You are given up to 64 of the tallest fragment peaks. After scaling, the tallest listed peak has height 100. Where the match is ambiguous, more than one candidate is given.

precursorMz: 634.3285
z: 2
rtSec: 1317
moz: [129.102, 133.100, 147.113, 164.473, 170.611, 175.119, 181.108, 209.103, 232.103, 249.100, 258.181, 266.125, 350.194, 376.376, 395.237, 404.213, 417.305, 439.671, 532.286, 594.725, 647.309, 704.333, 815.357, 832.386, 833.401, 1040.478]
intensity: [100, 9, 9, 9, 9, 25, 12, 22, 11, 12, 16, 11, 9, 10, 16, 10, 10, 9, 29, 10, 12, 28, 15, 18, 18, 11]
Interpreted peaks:
y1	175.119
y5	532.286
y6	647.309
y7	704.333
y8	832.386
y10	1040.478
y8-NH3	815.357
Candidate peptides:
1. KVAHQGDSVGNR (99%)
Modifications: none
Molecular formula: C51H86N20O18
Monoisotopic mass: 1266.6429 Da
Explained intensity: 31%
Cleavages seen: 6 of 11
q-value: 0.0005
Precursor neutral mass: 1266.642 Da

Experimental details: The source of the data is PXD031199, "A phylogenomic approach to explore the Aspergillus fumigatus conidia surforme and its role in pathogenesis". Sample details: material: conidial surface peptides (trypsin shaving); medium: potato dextrose agar. Proteins were subjected to digestion with trypsin. Note that the instrument was Q Exactive HF.